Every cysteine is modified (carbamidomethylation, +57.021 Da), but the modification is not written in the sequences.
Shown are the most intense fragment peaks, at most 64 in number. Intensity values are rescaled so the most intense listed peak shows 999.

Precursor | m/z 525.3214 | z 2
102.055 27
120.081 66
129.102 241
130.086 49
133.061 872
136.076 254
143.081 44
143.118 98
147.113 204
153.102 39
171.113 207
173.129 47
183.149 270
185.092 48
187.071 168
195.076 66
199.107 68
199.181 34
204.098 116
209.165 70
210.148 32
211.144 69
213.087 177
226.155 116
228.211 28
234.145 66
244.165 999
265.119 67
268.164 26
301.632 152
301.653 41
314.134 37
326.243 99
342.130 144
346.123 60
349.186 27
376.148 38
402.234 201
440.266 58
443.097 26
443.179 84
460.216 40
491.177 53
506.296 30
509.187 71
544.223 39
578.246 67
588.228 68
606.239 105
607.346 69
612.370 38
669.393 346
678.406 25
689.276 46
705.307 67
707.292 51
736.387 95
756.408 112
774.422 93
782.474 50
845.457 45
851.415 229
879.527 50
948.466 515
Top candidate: GIPIGPIPGTK, secure, 99%
Modifications: none | Theoretical neutral mass: 1048.6281 Da | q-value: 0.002 | Organism: Xenopus laevis
Fragment ions:
- y1-H2O, 129.102
- y1-NH3, 130.086
- a2, 143.118
- y1, 147.113
- b2-H2O, 153.102
- b2, 171.113
- b3, 268.164
- y4, 402.234
- y9++, 440.266
- y6, 612.370
- y7, 669.393
- y8, 782.474
- y9, 879.527

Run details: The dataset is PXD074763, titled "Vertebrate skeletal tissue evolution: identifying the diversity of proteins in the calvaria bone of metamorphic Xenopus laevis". Sample species: Xenopus laevis. Conditions of this sample: material: calvaria bone (frontoparietal); time: stage NF60 (metamorphic tadpole). The digest was prepared with trypsin. MS used: Q Exactive HF-X. Processing: isotope clusters collapsed and converted to charge 1; other peaks left as measured.